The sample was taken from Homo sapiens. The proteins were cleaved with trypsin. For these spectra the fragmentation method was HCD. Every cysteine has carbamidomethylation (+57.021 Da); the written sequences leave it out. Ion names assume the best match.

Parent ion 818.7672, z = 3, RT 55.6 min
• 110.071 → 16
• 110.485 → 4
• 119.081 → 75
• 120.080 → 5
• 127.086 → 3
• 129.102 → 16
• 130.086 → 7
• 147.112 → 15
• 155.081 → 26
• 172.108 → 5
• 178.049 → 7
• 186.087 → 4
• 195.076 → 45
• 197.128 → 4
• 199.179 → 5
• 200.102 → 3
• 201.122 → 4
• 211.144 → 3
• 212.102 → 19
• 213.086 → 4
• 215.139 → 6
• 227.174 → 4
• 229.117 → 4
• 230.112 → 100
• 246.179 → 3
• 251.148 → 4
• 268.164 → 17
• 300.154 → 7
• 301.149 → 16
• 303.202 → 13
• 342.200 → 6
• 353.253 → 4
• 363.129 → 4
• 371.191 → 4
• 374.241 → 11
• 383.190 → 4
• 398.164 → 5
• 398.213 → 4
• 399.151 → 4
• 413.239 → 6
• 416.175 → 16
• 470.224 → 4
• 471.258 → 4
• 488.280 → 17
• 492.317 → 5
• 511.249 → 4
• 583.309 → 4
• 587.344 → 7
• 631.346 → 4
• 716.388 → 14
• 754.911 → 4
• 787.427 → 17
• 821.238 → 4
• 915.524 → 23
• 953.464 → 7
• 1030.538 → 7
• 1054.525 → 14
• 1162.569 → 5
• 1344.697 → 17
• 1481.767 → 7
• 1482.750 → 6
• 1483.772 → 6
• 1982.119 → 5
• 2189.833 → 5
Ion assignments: y1 +K at 147.112; y2 +V at 246.179; y3 +G at 303.202; y4 +A at 374.241; y5 +N at 488.280; y6 +V at 587.344; y7 +E at 716.388; y8 +A at 787.427; y9 +K at 915.524; y10 +D at 1030.538; y13 +SQV at 1344.697; y14 +H at 1481.767; b2 +TQ at 230.112; b3 +A at 301.149; b4 +D at 416.175; y1-H2O at 129.102; y1-NH3 at 130.086; y5-NH3 at 471.258; b2-H2O at 212.102; b2-NH3 at 213.086; b4-H2O at 398.164; b4-NH3 at 399.151; b5-H2O at 511.249; int(QA-CO) at 172.108; int(NA) at 186.087; int(LL-CO) at 199.179; int(QA) at 200.102; int(DL-CO) at 201.122; int(LL) at 227.174; int(DL) at 229.117; int(LH) at 251.148; int(ADL) at 300.154; int(DLL) at 342.200; int(ADLL) at 413.239; immonium H at 110.071; immonium F at 120.080
Hits:
1. TQADLLAFLHSQVDKAEVNAGVK, probability 99%
Modified residues: none
Calculated monoisotopic mass: 2453.2914 Da
Error: -4.7 ppm
Share of listed intensity explained: 60%
Protein's organism: Homo sapiens
Neutral mass: 2453.280 Da
Residues whose order the peaks leave open: T1-Q2, L5-L9, S11-V13